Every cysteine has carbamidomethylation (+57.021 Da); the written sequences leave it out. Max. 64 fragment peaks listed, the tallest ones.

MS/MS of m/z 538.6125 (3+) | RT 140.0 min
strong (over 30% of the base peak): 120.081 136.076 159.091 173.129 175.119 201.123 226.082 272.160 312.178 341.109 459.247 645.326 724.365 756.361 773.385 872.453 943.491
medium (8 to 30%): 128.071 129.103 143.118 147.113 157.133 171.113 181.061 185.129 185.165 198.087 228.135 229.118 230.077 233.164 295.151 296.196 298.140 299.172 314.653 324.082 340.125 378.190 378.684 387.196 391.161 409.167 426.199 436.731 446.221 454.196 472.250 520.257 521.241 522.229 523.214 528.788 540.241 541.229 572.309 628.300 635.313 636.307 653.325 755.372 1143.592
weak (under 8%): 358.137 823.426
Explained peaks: 175.119 (y1); 312.178 (y2); 459.247 (y3); 645.326 (y4); 773.385 (y5); 387.196 (y5++); 872.453 (y6); 436.731 (y6++); 943.491 (y7); 472.250 (y7++); 528.788 (y8++); 572.309 (y9++); 358.137 (b3); 295.151 (y2-NH3); 628.300 (y4-NH3); 314.653 (y4-NH3++); 756.361 (y5-NH3); 378.684 (y5-NH3++); 226.082 (b2-NH3); 340.125 (b3-H2O); 341.109 (b3-NH3); 454.196 (b4-NH3); 540.241 (b5-H2O); 541.229 (b5-NH3); 653.325 (b6-H2O); 724.365 (b7-H2O); 823.426 (b8-H2O); 143.118 (internal AV-CO); 157.133 (internal LA-CO); 171.113 (internal AV); 173.129 (internal LS-CO); 185.129 (internal LA); 201.123 (internal LS); 228.135 (internal VQ); 229.118 (internal DL); 230.077 (internal ND); 272.160 (internal SLA); 299.172 (internal AVQ); 120.081 (imm(F)); 159.091 (imm(W))
Proposed peptides:
1. QNDLSLAVQWFHR, confident
Molecular formula: C73H108N22O20
Precursor error: +2.9 ppm
Explained intensity: 76%
Bond coverage: 10 of 12
Source protein: Stress-induced-phosphoprotein 1 (sti-1, O16259)
Location: 93-105
Species: Caenorhabditis elegans
Observed mass: 1612.816 Da

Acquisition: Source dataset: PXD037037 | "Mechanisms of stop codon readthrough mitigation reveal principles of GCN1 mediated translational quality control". The study covers Caenorhabditis elegans and Homo sapiens. Enzyme used for proteolysis: trypsin. Tandem mass spectra were obtained on Q Exactive HF by means of HCD fragmentation.